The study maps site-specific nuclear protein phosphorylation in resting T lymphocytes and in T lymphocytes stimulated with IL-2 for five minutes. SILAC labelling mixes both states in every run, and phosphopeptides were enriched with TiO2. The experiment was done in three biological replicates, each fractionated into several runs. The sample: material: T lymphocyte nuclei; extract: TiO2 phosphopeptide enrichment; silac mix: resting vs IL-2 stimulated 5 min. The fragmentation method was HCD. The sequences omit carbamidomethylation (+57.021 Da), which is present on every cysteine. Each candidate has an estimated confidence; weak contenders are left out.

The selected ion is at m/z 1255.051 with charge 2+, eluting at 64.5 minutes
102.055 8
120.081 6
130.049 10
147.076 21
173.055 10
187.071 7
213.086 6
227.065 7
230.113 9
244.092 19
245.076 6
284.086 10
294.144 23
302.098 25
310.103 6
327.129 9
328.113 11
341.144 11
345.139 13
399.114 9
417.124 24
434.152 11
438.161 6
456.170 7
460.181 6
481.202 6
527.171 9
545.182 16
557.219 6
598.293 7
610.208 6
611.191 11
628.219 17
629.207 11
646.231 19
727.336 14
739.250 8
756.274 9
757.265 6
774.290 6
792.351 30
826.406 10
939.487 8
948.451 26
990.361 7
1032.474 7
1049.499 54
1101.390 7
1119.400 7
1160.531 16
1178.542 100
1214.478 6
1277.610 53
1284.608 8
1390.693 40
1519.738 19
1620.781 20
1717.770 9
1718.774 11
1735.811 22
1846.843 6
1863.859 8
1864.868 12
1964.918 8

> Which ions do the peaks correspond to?
* 147.076 = y1
* 294.144 = y2
* 792.351 = y8
* 948.451 = y9
* 1049.499 = y10
* 1178.542 = y11
* 1277.610 = y12
* 1390.693 = y13
* 1519.738 = y14
* 1620.781 = y15
* 1735.811 = y16
* 1863.859 = y17
* 1964.918 = y18
* 173.055 = b2
* 302.098 = b3
* 417.124 = b4
* 545.182 = b5
* 646.231 = b6
* 774.290 = b7
* 990.361 = b9
* 1119.400 = b10
* 130.049 = y1-NH3
* 1032.474 = y10-NH3
* 1160.531 = y11-H2O
* 1718.774 = y16-NH3
* 1846.843 = y17-NH3
* 284.086 = b3-H2O
* 399.114 = b4-H2O
* 527.171 = b5-H2O
* 628.219 = b6-H2O
* 629.207 = b6-NH3
* 756.274 = b7-H2O
* 757.265 = b7-NH3
* 1101.390 = b10-H2O
* 1214.478 = b11-H2O
* 187.071 = internal-GE
* 227.065 = internal-ED-H2O
* 230.113 = internal-QT
* 244.092 = internal-DQ
* 245.076 = internal-ED
* 327.129 = internal-DQT-H2O
* 341.144 = internal-PAGD
* 345.139 = internal-DQT
* 102.055 = imm E
* 120.081 = imm F
* 1864.868 = y17 isotope

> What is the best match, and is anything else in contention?
DGEDQTQDTELVETRPAGDGTFQ
Match confidence: very strong
Runners-up: none found